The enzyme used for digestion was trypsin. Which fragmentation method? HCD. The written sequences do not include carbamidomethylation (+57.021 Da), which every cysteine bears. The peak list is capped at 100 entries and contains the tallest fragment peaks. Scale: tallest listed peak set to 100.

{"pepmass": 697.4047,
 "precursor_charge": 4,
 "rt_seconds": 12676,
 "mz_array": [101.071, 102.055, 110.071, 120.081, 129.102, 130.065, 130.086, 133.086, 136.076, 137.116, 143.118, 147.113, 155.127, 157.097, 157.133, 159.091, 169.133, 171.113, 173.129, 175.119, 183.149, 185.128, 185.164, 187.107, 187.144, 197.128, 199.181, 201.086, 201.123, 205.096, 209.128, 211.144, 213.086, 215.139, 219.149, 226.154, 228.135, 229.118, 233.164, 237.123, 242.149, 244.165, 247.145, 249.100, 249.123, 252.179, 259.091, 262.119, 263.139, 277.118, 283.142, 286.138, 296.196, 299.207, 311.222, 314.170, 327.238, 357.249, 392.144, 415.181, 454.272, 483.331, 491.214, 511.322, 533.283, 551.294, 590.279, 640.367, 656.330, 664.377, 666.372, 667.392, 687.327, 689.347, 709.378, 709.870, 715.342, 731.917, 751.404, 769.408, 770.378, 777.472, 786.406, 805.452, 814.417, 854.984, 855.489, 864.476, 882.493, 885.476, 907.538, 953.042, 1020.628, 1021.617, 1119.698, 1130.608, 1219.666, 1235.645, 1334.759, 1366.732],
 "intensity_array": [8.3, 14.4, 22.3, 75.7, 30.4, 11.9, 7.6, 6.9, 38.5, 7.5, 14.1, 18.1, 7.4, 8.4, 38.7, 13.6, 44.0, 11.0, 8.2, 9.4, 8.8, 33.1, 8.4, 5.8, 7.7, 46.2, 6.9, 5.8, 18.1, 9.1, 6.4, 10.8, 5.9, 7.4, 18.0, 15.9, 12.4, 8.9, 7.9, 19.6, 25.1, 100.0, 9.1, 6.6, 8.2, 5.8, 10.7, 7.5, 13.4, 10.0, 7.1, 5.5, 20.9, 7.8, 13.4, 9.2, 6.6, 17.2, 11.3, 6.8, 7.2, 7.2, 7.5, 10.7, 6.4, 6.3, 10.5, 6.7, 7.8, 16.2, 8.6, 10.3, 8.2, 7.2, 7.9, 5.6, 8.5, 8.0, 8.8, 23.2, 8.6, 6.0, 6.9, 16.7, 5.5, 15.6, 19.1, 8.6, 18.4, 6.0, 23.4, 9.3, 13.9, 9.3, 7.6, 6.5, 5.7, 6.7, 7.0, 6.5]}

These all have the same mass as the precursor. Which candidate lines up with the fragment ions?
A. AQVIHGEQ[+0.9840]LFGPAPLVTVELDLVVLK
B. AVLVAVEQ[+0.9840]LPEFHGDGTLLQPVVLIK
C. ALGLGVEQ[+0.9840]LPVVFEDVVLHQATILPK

C. Ion types: b and y; matched: 1 for A, 3 for B and 18 for C.

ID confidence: 90%
Other contenders: ALGLGVEQLPVVFEDVVLHQATILPK at M+1 [10%]
Interpreted peaks (first sequence):
101.071,Imm-Q
102.055,Imm-E
110.071,Imm-H
120.081,Imm-F
129.102,y1-H2O
130.086,y1-NH3
147.113,y1
157.133,a2
185.128,b2
226.154,y2-H2O
228.135,internal GLG
242.149,b3
244.165,y2
286.138,internal GVE
296.196,internal PVV
314.170,internal DVV
357.249,y3
392.144,internal FED
415.181,internal GVEQ[+0.9840]
454.272,y8++
483.331,a6
491.214,internal VFED
511.322,b6
640.367,b7
667.392,y12++
731.917,y13++
751.404,b8-H2O
769.408,b8
805.452,y14++
854.984,y15++
855.489,y15++ isotope
864.476,b9-H2O
882.493,b9
907.538,y8
953.042,y17++
1020.628,y9
1119.698,y10